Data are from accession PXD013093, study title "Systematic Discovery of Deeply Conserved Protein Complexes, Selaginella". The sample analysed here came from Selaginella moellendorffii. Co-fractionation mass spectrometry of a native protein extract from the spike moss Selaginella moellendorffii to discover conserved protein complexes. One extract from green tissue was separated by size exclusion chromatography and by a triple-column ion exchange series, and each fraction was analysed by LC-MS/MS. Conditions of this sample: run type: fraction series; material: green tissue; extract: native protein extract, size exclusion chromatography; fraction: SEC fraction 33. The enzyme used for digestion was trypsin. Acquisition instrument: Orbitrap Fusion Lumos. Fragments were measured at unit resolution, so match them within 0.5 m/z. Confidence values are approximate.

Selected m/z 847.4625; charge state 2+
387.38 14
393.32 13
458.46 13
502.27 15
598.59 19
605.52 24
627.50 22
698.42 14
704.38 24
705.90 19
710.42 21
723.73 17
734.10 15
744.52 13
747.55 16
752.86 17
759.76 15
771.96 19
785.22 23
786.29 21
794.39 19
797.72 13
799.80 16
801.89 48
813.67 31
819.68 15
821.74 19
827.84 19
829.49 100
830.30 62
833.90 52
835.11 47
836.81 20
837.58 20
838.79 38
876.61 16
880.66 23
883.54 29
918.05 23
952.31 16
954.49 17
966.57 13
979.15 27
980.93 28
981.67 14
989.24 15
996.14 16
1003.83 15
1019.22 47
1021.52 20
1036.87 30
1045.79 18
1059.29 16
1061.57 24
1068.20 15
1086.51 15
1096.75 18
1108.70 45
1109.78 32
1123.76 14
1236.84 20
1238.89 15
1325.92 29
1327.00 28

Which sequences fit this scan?
LLAASEEFEVFALVR, 0.99

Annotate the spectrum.
y3 (387.38); y4 (458.46); y5 (605.52); y7 (833.90); p-H2O++ (838.79); y8 (980.93); y9 (1109.78); b11 (1236.84); y10 (1238.89); y11 (1325.92); y11 iso1 (1327.00)